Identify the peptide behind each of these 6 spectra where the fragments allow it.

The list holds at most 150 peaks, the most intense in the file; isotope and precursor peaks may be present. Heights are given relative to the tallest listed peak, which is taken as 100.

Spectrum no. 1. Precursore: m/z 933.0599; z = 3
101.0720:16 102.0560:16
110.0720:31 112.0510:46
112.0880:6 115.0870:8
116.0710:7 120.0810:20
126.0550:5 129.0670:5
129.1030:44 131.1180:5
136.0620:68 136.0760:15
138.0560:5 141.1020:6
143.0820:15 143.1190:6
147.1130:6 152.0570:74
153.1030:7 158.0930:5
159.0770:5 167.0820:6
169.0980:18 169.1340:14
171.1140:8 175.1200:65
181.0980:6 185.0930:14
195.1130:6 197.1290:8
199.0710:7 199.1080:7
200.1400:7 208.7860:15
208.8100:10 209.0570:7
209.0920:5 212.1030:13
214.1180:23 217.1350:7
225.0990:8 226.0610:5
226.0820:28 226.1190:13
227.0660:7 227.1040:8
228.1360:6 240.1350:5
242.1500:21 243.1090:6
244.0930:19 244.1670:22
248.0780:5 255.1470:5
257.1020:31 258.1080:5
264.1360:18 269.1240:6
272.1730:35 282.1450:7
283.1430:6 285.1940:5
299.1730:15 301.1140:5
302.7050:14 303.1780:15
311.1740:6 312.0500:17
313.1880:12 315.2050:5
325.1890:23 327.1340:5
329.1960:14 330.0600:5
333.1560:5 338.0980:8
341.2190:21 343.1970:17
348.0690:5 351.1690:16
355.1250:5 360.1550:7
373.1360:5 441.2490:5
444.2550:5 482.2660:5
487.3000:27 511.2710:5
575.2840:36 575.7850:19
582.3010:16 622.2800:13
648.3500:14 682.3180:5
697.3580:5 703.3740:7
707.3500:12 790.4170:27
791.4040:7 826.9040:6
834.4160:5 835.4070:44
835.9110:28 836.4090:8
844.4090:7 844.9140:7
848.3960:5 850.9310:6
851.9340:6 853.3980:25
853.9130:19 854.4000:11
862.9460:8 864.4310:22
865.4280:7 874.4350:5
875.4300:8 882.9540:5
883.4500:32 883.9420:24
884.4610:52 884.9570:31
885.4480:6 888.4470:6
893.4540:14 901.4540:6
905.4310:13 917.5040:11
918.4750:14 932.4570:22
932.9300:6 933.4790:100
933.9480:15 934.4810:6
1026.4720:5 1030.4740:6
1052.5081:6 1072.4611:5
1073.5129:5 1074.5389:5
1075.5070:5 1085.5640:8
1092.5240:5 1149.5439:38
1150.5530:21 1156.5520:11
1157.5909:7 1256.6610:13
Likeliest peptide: ENEPPSS(+79.97)PSSPPSSSTPFDSSEPSKR, outside chance, 35%; or ENEPPSSPSS(+79.97)PPSSSTPFDSSEPSKR, outside chance, 35%; or ENEPPSSPS(+79.97)SPPSSSTPFDSSEPSKR, outside chance, 10%
Positional isomers that this scan does not fully resolve.
Fragment annotation for the first candidate:
102.0560  a1
112.0880  imm(R-NH3)
120.0810  imm(F)
158.0930  y1-NH3
175.1200  y1
226.0820  b2-H2O
227.0660  b2-NH3
244.0930  b2
264.1360  int(PPS-H2O)
282.1450  int(PPS)
313.1880  int(PSK)
355.1250  b3-H2O
360.1550  int(PFD)
373.1360  b3
487.3000  y4
575.2840  y10^2+
575.7850  y10^2+ M+1
703.3740  y6
790.4170  y7
844.4090  y16-H2O^2+
844.9140  y16-H2O^2+ M+1
853.3980  y16^2+
905.4310  y8
1052.5081  y9
1072.4611  y20^2+
1149.5439  y10
1150.5530  y10 M+1

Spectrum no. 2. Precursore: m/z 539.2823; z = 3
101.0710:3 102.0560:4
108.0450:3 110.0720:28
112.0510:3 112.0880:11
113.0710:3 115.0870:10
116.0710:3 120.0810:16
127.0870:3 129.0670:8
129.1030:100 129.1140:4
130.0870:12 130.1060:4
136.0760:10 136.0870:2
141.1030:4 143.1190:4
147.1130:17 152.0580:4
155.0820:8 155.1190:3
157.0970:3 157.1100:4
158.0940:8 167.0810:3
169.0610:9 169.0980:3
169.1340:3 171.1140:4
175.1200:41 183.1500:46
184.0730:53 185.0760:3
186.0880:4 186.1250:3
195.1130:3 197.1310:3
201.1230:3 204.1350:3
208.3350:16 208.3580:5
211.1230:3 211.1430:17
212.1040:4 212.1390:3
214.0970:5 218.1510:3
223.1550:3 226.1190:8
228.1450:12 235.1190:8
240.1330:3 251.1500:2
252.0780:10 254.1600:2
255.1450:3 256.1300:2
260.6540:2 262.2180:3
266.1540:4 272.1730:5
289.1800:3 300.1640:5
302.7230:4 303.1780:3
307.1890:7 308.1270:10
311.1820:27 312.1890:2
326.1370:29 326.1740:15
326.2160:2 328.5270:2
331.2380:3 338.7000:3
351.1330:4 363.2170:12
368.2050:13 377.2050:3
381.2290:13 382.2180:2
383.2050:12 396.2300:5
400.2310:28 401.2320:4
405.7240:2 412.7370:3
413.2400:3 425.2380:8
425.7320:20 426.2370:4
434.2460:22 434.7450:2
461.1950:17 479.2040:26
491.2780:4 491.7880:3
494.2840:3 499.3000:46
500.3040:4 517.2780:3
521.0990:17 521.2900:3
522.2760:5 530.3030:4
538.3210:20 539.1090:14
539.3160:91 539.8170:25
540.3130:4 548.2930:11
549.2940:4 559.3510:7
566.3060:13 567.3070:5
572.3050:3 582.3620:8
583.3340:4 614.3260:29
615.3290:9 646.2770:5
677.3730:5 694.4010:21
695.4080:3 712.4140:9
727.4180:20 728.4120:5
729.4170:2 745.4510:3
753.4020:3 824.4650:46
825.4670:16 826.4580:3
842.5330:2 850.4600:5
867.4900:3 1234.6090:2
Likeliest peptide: RAT(+79.97)GPTKPLDVPQR, probable, 95%
Fragment annotation:
101.0710  imm(Q)
112.0880  imm(R-NH3)
129.1140  a1
157.1100  y1-H2O
158.0940  y1-NH3
175.1200  y1
211.1230  b2-NH3
228.1450  b2
256.1300  int(GPT)
303.1780  y2
311.1820  b3-H3PO4
326.1740  int(PLD)
368.2050  b4-H3PO4
382.2180  y3-H2O
383.2050  y3-NH3
396.2300  b8-H3PO4^2+
400.2310  y3
401.2320  y3 M+1
412.7370  y7^2+
413.2400  y7^2+ M+1
425.2380  int(PLDV)
426.2370  int(PLDV) M+1
499.3000  y4
500.3040  y4 M+1
566.3060  b6-H3PO4
567.3070  b6-H3PO4 M+1
614.3260  y5
615.3290  y5 M+1
646.2770  b6-H2O
694.4010  b7-H3PO4
695.4080  b7-H3PO4 M+1
727.4180  y6
824.4650  y7
825.4670  y7 M+1

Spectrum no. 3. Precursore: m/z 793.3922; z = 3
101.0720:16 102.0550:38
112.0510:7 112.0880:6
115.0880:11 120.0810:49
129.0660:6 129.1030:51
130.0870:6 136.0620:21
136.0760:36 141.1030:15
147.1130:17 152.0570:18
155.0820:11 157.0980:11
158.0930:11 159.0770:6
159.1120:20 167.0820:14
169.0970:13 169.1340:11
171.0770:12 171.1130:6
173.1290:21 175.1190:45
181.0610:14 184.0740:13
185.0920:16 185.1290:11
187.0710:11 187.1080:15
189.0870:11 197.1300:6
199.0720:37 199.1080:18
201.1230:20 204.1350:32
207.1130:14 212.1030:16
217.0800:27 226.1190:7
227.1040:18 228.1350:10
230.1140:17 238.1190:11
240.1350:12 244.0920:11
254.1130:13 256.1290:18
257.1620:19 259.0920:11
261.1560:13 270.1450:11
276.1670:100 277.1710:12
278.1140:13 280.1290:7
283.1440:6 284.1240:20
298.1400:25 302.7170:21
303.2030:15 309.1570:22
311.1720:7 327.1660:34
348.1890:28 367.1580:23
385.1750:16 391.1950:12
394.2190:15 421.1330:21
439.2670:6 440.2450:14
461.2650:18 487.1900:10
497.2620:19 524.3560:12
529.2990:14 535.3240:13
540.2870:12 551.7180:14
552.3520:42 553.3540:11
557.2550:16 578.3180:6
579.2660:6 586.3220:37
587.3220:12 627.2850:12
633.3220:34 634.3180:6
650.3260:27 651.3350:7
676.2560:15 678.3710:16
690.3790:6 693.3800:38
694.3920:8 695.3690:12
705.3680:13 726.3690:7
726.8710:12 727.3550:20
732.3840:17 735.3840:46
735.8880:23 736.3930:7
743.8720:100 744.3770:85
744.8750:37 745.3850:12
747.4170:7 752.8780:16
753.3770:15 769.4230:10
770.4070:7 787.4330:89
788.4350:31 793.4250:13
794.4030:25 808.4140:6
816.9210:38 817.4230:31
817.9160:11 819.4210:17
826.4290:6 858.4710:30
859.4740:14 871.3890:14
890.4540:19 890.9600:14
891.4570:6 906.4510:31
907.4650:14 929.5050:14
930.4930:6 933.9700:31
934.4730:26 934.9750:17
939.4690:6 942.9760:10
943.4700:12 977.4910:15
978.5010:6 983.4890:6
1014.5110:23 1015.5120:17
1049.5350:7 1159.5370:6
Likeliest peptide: KQS(+79.97)LIPSSLGDENAAPTQLSNK, probable, 85%
Fragment annotation:
101.0720  imm(Q)
102.0550  imm(E)
120.0810  b2-H2O^2+
129.1030  y1-H2O
130.0870  y1-NH3
147.1130  y1
240.1350  b2-NH3
257.1620  b2
261.1560  y2
348.1890  y3
394.2190  y7^2+
439.2670  b4-H3PO4
552.3520  b5-H3PO4
553.3540  b5-H3PO4 M+1
650.3260  b5
651.3350  b5 M+1
690.3790  y6
769.4230  y7-H2O
770.4070  y7-NH3
787.4330  y7
788.4350  y7 M+1
858.4710  y8
859.4740  y8 M+1
929.5050  y9

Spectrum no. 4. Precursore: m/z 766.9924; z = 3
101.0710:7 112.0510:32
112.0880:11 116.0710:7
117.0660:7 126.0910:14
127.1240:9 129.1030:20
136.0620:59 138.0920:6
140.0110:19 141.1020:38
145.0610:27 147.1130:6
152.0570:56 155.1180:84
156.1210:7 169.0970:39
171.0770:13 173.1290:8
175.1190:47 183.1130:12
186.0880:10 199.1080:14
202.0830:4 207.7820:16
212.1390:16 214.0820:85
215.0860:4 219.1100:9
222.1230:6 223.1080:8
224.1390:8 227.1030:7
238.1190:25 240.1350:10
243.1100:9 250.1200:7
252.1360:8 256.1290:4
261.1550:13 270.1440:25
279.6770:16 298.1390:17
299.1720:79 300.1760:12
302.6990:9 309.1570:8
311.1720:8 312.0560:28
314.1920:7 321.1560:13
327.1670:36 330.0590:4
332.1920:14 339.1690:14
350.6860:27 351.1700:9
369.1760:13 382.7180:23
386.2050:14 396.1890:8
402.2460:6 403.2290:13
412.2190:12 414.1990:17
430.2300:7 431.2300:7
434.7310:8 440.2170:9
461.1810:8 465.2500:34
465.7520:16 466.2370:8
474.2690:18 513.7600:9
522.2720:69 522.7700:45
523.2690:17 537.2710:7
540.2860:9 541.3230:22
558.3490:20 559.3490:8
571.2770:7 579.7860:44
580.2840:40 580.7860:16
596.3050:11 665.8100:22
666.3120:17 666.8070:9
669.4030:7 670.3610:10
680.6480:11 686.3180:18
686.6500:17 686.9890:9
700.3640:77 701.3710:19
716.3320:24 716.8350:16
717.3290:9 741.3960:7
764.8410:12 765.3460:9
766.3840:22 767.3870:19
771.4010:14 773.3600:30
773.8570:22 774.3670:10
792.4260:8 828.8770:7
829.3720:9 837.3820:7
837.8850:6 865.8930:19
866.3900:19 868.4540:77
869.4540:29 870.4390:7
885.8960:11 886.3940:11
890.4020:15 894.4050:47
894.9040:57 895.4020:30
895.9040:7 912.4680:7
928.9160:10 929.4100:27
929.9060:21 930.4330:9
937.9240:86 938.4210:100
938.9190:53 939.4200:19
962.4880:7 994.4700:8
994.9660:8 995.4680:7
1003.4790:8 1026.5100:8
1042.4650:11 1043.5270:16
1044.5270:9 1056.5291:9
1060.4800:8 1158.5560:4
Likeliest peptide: SGS(+79.97)ISGGQNTGDDNGNAEGGLRR, probable, 90%; or S(+79.97)GSISGGQNTGDDNGNAEGGLRR, outside chance, 5%
Positional isomers that this scan does not fully resolve.
Fragment annotation for the first candidate:
101.0710  imm(Q)
112.0880  imm(R-NH3)
117.0660  a2
145.0610  b2
175.1190  y1
202.0830  int(SGG)
214.0820  b3-H3PO4
215.0860  b3-H3PO4 M+1
243.1100  int(GGQ)
279.6770  y5^2+
312.0560  b3
314.1920  y2-NH3
327.1670  b4-H3PO4
414.1990  b5-H3PO4
465.2500  y9^2+
465.7520  y9^2+ M+1
513.7600  y10-NH3^2+
522.2720  y10^2+
522.7700  y10^2+ M+1
523.2690  y10^2+ M+2
541.3230  y5-NH3
558.3490  y5
559.3490  y5 M+1
571.2770  y11-NH3^2+
579.7860  y11^2+
580.2840  y11^2+ M+1
580.7860  y11^2+ M+2
665.8100  y13^2+
666.3120  y13^2+ M+1
670.3610  y6-NH3
716.3320  y14^2+
716.8350  y14^2+ M+1
741.3960  y7-NH3
764.8410  y15-NH3^2+
765.3460  y15-NH3^2+ M+1
773.3600  y15^2+
773.8570  y15^2+ M+1
828.8770  y16-NH3^2+
829.3720  y16-NH3^2+ M+1
837.3820  y16^2+
837.8850  y16^2+ M+1
865.8930  y17^2+
866.3900  y17^2+ M+1
885.8960  y18-NH3^2+
886.3940  y18-NH3^2+ M+1
894.4050  y18^2+
894.9040  y18^2+ M+1
895.4020  y18^2+ M+2
895.9040  y18^2+ M+3
912.4680  y9-NH3
928.9160  y19-H2O^2+
929.4100  y19-NH3^2+
929.9060  y19-NH3^2+ M+1
937.9240  y19^2+
938.4210  y19^2+ M+1
938.9190  y19^2+ M+2
939.4200  y19^2+ M+3
994.4700  y20^2+
994.9660  y20^2+ M+1
995.4680  y20^2+ M+2
1026.5100  y10-NH3
1043.5270  y10
1044.5270  y10 M+1
1158.5560  y11

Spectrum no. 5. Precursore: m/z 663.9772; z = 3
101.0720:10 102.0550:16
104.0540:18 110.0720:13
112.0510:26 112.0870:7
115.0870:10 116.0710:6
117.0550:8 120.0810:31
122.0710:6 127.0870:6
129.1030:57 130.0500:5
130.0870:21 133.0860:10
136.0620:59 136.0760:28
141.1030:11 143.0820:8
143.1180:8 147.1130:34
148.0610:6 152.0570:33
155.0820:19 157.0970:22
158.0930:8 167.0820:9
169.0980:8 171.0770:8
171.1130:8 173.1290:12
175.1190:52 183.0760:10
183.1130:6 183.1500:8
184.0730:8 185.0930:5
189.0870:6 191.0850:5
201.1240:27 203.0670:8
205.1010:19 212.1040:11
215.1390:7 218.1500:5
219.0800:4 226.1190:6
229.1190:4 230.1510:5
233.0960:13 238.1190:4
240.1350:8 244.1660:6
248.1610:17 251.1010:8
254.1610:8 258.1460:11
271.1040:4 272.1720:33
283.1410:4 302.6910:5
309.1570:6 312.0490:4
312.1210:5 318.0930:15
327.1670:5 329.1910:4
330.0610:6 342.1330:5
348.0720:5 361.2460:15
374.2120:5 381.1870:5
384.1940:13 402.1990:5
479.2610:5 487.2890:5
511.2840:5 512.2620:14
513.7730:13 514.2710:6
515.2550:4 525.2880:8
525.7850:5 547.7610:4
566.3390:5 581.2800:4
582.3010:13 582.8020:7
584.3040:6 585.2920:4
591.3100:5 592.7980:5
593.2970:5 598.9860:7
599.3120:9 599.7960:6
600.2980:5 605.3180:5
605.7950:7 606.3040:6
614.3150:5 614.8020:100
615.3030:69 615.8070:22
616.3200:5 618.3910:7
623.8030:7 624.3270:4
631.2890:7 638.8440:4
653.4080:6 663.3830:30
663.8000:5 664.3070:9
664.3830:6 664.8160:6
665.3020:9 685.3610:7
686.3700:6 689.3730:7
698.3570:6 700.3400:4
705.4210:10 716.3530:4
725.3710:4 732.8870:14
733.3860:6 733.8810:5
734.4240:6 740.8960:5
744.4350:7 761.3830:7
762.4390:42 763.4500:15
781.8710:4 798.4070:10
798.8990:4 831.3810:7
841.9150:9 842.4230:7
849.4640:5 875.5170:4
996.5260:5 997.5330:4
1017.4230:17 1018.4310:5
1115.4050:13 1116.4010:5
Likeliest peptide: GRTS(+79.97)QSTSDDIGSGSILTK, uncertain, 40%; or GRT(+79.97)SQSTSDDIGSGSILTK, outside chance, 20%; or GRTSQSTS(+79.97)DDIGSGSILTK, outside chance, 15%; or GRTSQST(+79.97)SDDIGSGSILTK, outside chance, 10%
Positional isomers that this scan does not fully resolve.
Fragment annotation for the first candidate:
101.0720  imm(Q)
112.0870  imm(R-NH3)
116.0710  y2-NH3^2+
129.1030  y1-H2O
130.0870  y1-NH3
147.1130  y1
158.0930  b3^2+
230.1510  y2-H2O
248.1610  y2
361.2460  y3
512.2620  b5-H3PO4
618.3910  y6
700.3400  b7-H3PO4
705.4210  y7
744.4350  y8-H2O
762.4390  y8
875.5170  y9
1017.4230  b10-H3PO4
1018.4310  b10-H3PO4 M+1
1115.4050  b10
1116.4010  b10 M+1

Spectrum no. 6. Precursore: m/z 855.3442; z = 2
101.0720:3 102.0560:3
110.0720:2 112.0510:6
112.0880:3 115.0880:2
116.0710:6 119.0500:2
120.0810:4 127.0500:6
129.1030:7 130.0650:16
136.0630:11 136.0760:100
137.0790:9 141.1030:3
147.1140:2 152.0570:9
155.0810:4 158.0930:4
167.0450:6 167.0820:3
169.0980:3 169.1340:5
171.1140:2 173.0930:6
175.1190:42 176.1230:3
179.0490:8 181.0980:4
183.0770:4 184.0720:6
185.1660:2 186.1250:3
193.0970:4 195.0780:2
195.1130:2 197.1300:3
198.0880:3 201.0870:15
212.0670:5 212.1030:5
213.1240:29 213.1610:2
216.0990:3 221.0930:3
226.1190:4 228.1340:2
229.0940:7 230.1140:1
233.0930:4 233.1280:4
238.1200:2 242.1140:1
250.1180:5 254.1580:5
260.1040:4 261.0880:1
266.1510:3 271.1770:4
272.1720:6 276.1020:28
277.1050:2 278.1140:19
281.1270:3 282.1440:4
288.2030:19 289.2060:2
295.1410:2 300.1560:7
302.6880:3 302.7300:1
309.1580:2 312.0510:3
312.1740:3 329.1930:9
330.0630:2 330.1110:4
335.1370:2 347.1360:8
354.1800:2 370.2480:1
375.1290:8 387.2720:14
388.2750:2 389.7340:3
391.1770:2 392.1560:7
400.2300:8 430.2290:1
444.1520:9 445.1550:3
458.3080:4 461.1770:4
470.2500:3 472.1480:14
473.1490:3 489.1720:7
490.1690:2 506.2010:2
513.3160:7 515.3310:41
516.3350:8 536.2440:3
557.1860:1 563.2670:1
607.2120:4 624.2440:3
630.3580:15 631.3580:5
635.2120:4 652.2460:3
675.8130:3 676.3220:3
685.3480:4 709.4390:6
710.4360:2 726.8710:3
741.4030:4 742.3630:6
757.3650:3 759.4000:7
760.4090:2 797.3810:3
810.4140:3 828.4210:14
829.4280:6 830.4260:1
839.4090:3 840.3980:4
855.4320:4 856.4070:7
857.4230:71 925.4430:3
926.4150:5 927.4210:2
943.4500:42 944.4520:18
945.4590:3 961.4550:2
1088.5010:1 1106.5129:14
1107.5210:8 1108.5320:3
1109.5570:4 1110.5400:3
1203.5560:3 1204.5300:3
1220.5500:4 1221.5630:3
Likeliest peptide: GGYNNYDS(+79.97)EDGAVLR, secure, 99%
Fragment annotation:
102.0560  imm(E)
112.0880  imm(R-NH3)
136.0760  imm(Y)
137.0790  imm(Y) M+1
158.0930  y1-NH3
171.1140  int(AV)
175.1190  y1
176.1230  y1 M+1
185.1660  int(VL-CO)
193.0970  int(GY-CO)
213.1610  int(VL)
221.0930  int(GY)
228.1340  int(GAV)
229.0940  int(NN)
250.1180  a3
260.1040  b3-H2O
271.1770  y2-NH3
278.1140  b3
288.2030  y2
289.2060  y2 M+1
335.1370  int(GYN)
370.2480  y3-NH3
375.1290  b4-NH3
387.2720  y3
388.2750  y3 M+1
392.1560  b4
458.3080  y4
489.1720  b5-NH3
506.2010  b5
515.3310  y5
516.3350  y5 M+1
630.3580  y6
631.3580  y6 M+1
759.4000  y7
760.4090  y7 M+1
828.4210  y8-H3PO4
829.4280  y8-H3PO4 M+1
830.4260  y8-H3PO4 M+2
943.4500  y9-H3PO4
944.4520  y9-H3PO4 M+1
945.4590  y9-H3PO4 M+2
1106.5129  y10-H3PO4
1107.5210  y10-H3PO4 M+1
1108.5320  y10-H3PO4 M+2
1220.5500  y11-H3PO4
1221.5630  y11-H3PO4 M+1

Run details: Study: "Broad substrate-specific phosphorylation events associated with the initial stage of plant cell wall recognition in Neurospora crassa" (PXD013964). Sample: Neurospora crassa. The proteins underwent trypsin digestion. Source instrument: Q Exactive.